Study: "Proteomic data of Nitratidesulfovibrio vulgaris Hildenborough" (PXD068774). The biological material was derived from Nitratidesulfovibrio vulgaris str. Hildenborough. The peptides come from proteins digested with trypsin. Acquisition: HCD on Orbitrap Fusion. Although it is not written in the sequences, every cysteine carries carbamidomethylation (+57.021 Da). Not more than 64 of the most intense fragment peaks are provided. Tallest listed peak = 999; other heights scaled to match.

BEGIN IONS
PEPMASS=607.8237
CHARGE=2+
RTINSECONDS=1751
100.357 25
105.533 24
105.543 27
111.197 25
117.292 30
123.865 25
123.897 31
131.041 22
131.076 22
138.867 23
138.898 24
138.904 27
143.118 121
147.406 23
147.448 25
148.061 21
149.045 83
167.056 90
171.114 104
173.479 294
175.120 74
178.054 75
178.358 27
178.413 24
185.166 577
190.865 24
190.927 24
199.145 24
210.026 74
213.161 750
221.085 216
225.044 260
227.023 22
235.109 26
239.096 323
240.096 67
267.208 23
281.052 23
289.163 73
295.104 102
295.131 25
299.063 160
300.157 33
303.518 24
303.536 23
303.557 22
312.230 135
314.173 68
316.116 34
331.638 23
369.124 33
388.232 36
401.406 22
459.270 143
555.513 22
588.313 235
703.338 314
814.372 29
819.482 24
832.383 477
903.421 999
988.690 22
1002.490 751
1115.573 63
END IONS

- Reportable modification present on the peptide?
  No, nothing to report.

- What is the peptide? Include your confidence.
  VLVAEDEAVNR (99%)

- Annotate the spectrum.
  y1 at 175.120 | y2 at 289.163 | y3 at 388.232 | y4 at 459.270 | y5 at 588.313 | y6 at 703.338 | y7 at 832.383 | y8 at 903.421 | y9 at 1002.490 | y10 at 1115.573 | b2 at 213.161 | b3 at 312.230 | y7-H2O at 814.372 | a2 at 185.166 | VA-CO internal at 143.118 | VA internal at 171.114 | VAE internal at 300.157 | AED internal at 316.116

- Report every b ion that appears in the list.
  b2 and b3.

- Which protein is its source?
  Sensory/regulatory protein RpfC (DVU_2679, Q728C4), residues 883 to 893.